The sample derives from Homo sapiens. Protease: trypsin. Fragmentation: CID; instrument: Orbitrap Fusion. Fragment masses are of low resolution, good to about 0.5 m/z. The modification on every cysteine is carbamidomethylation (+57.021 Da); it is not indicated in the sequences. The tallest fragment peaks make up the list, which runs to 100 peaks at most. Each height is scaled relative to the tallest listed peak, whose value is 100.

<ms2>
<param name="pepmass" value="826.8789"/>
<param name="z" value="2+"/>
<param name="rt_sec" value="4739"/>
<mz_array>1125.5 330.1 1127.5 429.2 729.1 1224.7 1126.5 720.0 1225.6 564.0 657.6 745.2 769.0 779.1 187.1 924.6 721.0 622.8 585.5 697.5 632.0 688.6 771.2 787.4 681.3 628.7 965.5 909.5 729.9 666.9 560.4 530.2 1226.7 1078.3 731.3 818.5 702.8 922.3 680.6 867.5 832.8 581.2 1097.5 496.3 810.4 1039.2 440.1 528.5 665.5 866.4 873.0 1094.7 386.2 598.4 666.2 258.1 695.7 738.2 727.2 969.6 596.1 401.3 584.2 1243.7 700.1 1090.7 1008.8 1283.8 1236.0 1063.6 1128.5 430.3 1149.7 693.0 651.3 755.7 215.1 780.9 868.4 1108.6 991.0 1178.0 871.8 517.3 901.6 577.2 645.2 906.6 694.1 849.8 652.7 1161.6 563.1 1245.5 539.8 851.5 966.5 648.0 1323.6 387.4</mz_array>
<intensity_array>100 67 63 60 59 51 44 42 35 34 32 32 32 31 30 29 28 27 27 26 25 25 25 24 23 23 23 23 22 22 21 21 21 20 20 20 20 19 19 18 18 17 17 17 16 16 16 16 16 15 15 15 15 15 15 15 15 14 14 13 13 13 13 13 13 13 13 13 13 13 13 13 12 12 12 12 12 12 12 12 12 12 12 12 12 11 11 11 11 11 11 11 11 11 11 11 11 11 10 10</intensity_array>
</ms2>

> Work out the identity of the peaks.
y4	517.3
y7 +DM[Oxidation]S	866.4
y8 +V	965.5
y9 +C	1125.5
y10 +V	1224.7
y11 +V	1323.6
y12^2 +D	720.0
b2 +DV	215.1
b3 +D	330.1
b4 +V	429.2
b7 +VCV	787.4
y3-H2O	386.2
a2	187.1
a4	401.3
b4 isotope	430.3
y8 isotope	966.5
y9 isotope	1126.5
y10 isotope	1225.6

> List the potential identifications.
DVDVVCVDM[Oxidation]SIEQK, 0.99

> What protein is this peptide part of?
Transcription termination factor 1 (TTF1, Q15361), residues 122 to 135.